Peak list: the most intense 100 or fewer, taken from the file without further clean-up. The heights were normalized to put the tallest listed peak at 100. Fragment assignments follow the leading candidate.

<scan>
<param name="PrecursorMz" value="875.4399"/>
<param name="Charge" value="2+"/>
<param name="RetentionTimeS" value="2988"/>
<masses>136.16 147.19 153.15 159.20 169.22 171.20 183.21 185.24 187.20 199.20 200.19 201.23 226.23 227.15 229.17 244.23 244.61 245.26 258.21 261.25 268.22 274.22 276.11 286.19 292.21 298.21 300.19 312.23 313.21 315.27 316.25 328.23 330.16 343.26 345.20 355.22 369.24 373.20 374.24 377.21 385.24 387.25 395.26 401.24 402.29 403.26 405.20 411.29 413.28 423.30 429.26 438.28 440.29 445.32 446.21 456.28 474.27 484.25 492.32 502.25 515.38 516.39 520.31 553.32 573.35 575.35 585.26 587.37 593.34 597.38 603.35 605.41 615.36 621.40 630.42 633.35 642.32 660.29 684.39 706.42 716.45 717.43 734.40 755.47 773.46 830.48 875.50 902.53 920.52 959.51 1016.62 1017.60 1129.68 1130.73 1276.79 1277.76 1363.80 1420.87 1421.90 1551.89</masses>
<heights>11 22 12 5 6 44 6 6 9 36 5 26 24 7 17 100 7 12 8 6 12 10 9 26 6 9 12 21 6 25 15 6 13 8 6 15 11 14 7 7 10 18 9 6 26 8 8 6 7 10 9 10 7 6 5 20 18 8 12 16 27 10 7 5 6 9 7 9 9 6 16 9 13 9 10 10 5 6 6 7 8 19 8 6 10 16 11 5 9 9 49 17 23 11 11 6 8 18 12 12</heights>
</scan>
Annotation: 147.19 (y1 +K); 244.23 (y2 +P); 315.27 (y3 +A); 402.29 (y4 +S); 515.38 (y5 +L); 630.42 (y6 +D); 717.43 (y7 +S); 830.48 (y8 +L); 959.51 (y9 +E); 1016.62 (y10 +G); 1129.68 (y11 +L); 1276.79 (y12 +F); 1363.80 (y13 +S); 1420.87 (y14 +G); 1551.89 (y15 +M); 199.20 (b2 +TP); 330.16 (b3 +M); 387.25 (b4 +G); 474.27 (b5 +S); 621.40 (b6 +F); 734.40 (b7 +L); 920.52 (b9 +GE); 226.23 (y2-H2O); 298.21 (y3-NH3); 385.24 (y4-NH3); 312.23 (b3-H2O); 369.24 (b4-H2O); 456.28 (b5-H2O); 603.35 (b6-H2O); 716.45 (b7-H2O); 773.46 (b8-H2O); 902.53 (b9-H2O); 171.20 (a2); 593.34 (a6); 706.42 (a7); 403.26 (y4 13C); 516.39 (y5 13C); 1017.60 (y10 13C); 1130.73 (y11 13C); 1277.76 (y12 13C); 1421.90 (y14 13C)
Matches:
* TPMGSFLGELSDLSAPK (0.99)
Elemental formula: C77H124N18O26S | Calculated mass: 1748.8655 Da | Mass error: -0.1 ppm | Explained intensity: 58% | Cleavages seen: 15 of 16 | Protein: acetyl-CoA C-acetyltransferase (LOC726218, A0A7M7MX98) | Location: 35-51 | Taxon: Apis mellifera

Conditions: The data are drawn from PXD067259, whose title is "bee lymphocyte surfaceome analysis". Sample from Apis mellifera. Sample details: material: hemocytes; extract: cell-surface tryptic shaving peptides. Digestion was done with trypsin. Fragmentation was carried out by HCD, with Orbitrap Exploris 240 as the instrument. Fragment masses are of low resolution, good to about 0.5 m/z.